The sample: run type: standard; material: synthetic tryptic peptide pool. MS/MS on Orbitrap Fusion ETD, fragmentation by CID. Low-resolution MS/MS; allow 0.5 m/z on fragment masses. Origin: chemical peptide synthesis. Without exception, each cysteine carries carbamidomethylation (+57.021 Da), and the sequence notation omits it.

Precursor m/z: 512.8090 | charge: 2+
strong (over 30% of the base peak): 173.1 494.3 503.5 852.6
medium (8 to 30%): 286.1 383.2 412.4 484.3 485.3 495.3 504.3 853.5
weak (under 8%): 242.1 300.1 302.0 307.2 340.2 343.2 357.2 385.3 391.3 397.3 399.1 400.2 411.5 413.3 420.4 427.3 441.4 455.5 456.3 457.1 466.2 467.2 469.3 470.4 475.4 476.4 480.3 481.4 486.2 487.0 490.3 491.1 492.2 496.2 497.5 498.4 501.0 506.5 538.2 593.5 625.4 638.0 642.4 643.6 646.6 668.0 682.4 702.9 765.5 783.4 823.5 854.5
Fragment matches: 173.1 y(2), 286.1 y(3), 682.4 y(7), 783.4 y(8), 242.1 b(2), 343.2 b(3), 400.2 b(4), 642.4 b(6), 852.6 b(8), 494.3 y(5)-H2O, 485.3 a(5), 383.2 y(4) or b(4)-NH3, 503.5 prec-H2O 2+, 853.5 b(8) 13C
ID: KITGIEPLPG (0.99)
Molecular formula: C47H81N11O14; Matched intensity: 56%; Bond coverage: 6 of 9; Neutral mass: 1023.603 Da